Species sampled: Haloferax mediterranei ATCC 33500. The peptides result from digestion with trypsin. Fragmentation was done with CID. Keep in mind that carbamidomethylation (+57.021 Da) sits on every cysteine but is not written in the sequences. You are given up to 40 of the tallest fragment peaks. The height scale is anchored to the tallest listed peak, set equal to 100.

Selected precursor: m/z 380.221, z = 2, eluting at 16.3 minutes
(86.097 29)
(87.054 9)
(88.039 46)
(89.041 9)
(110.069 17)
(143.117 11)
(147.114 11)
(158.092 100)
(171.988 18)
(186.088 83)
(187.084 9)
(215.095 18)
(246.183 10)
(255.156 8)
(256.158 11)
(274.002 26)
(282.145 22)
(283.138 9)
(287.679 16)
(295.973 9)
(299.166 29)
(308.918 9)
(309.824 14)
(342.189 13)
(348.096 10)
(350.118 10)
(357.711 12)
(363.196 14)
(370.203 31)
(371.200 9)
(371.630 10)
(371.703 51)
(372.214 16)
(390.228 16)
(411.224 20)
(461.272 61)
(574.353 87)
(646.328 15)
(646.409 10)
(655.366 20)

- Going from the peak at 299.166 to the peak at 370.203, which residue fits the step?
  Difference 71.037, in line with alanine (A) (residue mass 71.037).

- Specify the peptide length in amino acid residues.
  Number of residues: 8.

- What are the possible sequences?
    NALAGSVK, 95%

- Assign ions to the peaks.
  86.097 -> imm(L/I), 87.054 -> a1, 147.114 -> y1, 158.092 -> a2, 186.088 -> b2, 246.183 -> y2, 282.145 -> b3-NH3, 287.679 -> y6 2+, 299.166 -> b3, 370.203 -> b4, 371.703 -> precursor-NH3 2+, 390.228 -> y4, 461.272 -> y5, 574.353 -> y6

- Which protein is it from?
  ABC transporter substrate-binding protein (BM92_18060, A0A059TYS0), residues 537 to 544; the same sequence is also encoded elsewhere (other genes: 1).

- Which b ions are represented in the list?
  b2, b3 and b4.